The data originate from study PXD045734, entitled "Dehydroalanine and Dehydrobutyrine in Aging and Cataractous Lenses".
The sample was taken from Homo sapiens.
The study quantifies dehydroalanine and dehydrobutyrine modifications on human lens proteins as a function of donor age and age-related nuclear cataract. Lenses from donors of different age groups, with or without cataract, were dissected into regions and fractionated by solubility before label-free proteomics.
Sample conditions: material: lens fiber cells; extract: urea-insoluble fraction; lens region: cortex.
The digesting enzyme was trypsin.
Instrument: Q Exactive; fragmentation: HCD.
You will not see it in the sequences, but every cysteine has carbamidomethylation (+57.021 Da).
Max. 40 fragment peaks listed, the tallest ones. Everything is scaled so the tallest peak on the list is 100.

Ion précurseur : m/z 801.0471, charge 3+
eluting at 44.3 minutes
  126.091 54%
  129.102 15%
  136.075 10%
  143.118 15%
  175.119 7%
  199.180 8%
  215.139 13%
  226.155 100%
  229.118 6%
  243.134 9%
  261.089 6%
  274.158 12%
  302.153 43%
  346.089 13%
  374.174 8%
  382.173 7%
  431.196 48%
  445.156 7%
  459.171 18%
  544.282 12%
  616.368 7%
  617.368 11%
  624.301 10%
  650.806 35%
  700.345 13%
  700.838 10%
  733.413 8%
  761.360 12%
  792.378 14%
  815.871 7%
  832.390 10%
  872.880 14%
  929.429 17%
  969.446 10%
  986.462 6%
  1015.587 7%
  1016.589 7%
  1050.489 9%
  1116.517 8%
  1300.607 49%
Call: K(+42.01)MEIIDDDVPSFHAHGYQEK (0.90)
Modified residues: acetylation on K1
Theoretical neutral mass: 2400.1056 Da
Cleavages seen: 11 of 19
Source protein: Beta-crystallin B2 (CRYBB2, P43320)
Residues: 121-140
Species: Homo sapiens
Measured neutral mass: 2400.119 Da
Residues whose order the peaks leave open: K1-M2, P10-S11, G16-K20
Explained peaks:
126.091,immonium K(ac)-NH3
1300.607,y_11
431.196,b_3
302.153,b_2
650.806,y_11²⁺
459.171,IDDD internal
929.429,y_16²⁺
129.102,y_1-H2O
143.118,a_1
872.880,y_15²⁺
346.089,DDD internal
215.139,EI-CO internal
700.345,y_12²⁺
544.282,b_4
761.360,y_6
274.158,a_2
624.301,y_5
832.390,y_7
969.446,y_8
136.075,immonium Y
1050.489,y_18²⁺
243.134,EI internal
1116.517,y_9
374.174,MEI internal
445.156,DDDV internal
261.089,ME internal
229.118,ID internal